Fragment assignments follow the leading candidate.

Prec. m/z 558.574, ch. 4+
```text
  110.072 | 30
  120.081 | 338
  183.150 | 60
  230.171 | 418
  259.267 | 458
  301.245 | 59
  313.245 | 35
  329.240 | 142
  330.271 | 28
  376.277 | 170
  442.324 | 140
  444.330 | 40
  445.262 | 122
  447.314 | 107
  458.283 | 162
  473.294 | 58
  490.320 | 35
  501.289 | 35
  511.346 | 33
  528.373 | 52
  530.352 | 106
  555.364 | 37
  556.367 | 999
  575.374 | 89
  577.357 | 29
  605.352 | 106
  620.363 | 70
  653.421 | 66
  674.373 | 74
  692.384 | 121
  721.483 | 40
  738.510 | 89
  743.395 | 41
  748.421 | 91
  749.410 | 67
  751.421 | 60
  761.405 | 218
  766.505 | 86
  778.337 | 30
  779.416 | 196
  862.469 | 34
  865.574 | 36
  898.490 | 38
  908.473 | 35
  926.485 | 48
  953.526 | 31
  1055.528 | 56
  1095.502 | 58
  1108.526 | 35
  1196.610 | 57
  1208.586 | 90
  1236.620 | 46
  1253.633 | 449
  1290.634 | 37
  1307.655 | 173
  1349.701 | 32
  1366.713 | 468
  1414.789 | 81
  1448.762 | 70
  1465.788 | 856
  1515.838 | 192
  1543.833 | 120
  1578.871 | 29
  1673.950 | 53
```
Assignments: y1 376.277, y2 447.314, y3 575.374, y8 1196.610, y9 1253.633, y10 1366.713, y11 1465.788, y12 1578.871, b1 329.240, b2 442.324, b3 556.367, b4 653.421, b5 766.505, b6 865.574, b11 1414.789, b12 1543.833, y10-NH3 1349.701, y11-NH3 1448.762, a1 301.245, a3 528.373, a5 738.510, a12 1515.838, whole tag 230.171
Leading candidate: [+229.1629]-VLNPIVIGNENEIQAK[+229.1629] plus a sodium ion in place of a proton (+21.982 Da), site not determined
How sure: 0.90
Lower-ranked matches: -

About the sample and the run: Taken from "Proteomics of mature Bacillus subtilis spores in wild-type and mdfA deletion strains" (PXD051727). The material is from Bacillus subtilis PY79. Sample details: strain: PY79; material: mature spores; extract: high pH reversed-phase peptide fraction; fraction: 5. The protease here was trypsin. The instrument used was Orbitrap Fusion.